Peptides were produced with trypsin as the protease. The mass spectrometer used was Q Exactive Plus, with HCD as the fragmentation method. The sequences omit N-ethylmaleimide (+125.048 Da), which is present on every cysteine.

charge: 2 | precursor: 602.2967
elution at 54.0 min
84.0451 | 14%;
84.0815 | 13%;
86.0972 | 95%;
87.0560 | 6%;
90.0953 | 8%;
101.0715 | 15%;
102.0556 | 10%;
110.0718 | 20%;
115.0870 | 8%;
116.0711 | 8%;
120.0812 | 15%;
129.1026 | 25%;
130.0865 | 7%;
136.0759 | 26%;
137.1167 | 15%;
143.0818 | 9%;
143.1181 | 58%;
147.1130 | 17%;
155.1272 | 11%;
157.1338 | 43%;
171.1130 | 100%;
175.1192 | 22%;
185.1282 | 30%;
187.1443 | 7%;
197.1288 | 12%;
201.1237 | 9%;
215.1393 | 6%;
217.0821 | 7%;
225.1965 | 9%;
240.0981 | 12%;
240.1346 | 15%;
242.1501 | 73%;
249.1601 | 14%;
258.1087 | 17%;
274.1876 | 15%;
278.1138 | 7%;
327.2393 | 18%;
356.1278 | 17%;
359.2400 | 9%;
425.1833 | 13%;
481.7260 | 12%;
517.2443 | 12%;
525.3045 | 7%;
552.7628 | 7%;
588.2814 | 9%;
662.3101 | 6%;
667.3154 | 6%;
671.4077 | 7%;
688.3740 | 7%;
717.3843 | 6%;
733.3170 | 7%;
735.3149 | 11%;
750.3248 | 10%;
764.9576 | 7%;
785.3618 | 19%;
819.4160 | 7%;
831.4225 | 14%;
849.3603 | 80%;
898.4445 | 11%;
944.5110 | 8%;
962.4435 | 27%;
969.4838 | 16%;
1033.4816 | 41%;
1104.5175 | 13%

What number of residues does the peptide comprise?
11 residues in total.

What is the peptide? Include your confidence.
VAAINM[Oxidation]CGGVK
Match probability: 99%

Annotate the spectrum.
84.08 (K-NH3 immonium); 86.10 (L/I immonium); 87.06 (N immonium); 115.09 (internal-AA-CO); 129.10 (y1-H2O); 130.09 (y1-NH3); 143.08 (internal-AA); 143.12 (a2); 147.11 (y1); 157.13 (internal-AI-CO); 171.11 (b2); 185.13 (internal-AI); 242.15 (b3); 425.18 (y7++); 481.73 (y8++); 517.24 (y9++); 552.76 (y10++); 588.28 (y5); 735.31 (y6); 785.36 (y7-CH4SO); 849.36 (y7); 898.44 (y8-CH4SO); 962.44 (y8); 969.48 (y9-CH4SO); 1033.48 (y9); 1104.52 (y10)

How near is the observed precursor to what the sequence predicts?
Expected m/z 602.2967; deviation +0.1 ppm.

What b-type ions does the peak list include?
b2 and b3.

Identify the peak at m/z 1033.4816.
The ion y9 gives the peak at m/z 1033.4816; it corresponds to the last 9 residues (AINMCGGVK), charge 1+.

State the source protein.
EG:22E5.5 protein (EG:22E5.5, Q7K7B5), residues 554 to 564 (shared; other genes: 1).